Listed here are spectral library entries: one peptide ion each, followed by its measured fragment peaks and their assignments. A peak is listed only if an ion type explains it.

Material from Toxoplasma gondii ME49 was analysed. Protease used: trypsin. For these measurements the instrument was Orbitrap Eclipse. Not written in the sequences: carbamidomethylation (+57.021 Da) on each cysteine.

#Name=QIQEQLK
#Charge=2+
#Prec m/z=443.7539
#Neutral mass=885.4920
  84.044  24 (immonium E-H2O)
  84.080  46 (immonium K-NH3)
  86.096  100 (immonium L/I)
  101.071  32 (a1)
  129.102  64 (y1-H2O)
  130.086  17 (y1-NH3)
  147.113  37 (y1)
  214.155  21 (a2)
  224.139  14 (b2-H2O)
  225.124  14 (b2-NH3)
  242.149  13 (b2)
  258.109  10 (int. QE)
  260.196  16 (y2)
  314.175  12 (y5-H2O++)
  371.231  9 (y3-NH3)
  386.167  12 (int. QEQ)
  434.748  59 (precursor-H2O++)
  481.241  14 (b4-H2O)
  517.299  20 (y4)
  609.303  23 (b5-H2O)
  627.349  16 (y5-H2O)
  628.331  44 (y5-NH3)
  722.382  8 (b6-H2O)
Posterior probability: 99%